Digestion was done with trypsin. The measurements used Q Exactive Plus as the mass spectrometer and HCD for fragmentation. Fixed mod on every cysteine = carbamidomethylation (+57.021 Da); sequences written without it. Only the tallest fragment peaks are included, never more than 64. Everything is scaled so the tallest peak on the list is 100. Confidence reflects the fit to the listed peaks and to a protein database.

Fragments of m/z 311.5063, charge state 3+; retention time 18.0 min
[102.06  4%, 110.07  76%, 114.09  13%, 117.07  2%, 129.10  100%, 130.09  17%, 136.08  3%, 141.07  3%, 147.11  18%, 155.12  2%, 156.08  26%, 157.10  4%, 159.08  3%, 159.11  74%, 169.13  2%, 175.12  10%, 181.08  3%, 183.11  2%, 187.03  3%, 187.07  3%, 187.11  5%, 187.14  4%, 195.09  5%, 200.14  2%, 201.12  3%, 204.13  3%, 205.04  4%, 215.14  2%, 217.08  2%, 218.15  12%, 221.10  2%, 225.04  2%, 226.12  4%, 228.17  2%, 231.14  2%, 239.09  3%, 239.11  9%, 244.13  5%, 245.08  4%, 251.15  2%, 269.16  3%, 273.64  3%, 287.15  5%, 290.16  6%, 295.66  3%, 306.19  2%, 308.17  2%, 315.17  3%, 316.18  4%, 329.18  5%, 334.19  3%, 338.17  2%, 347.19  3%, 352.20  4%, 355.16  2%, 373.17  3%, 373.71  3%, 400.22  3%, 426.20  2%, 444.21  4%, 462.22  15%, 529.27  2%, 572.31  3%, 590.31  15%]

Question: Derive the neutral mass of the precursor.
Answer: 931.497 Da, obtained as 3 × (m/z − 1.00728).

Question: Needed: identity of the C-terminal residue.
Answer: Lysine, symbol K.

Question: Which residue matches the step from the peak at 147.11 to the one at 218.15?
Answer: Here the gap is 71.04, a match for alanine (A) with its residue mass of 71.04.

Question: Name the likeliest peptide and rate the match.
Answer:
1. SVGVKDEAK [very strong, 99%]

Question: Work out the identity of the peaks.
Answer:
y1 +K	147.11
y2 +A	218.15
y3 +E	347.19
y4 +D	462.22
y5 +K	590.31
y5^2	295.66
y7^2 +GV	373.71
b2 +SV	187.11
b3 +G	244.13
y1-18	129.10
y1-17	130.09
y2-18	200.14
y2-17	201.12
y3-18	329.18
y4-18	444.21
y5-18	572.31
y5-17^2	287.15
b3-18	226.12
a2	159.11
internal-KDE-18	355.16
internal-KDE	373.17
internal-GVKD	400.22
immonium E	102.06

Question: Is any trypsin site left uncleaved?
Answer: 1 missed, following K5.

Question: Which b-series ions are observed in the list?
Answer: b2 and b3.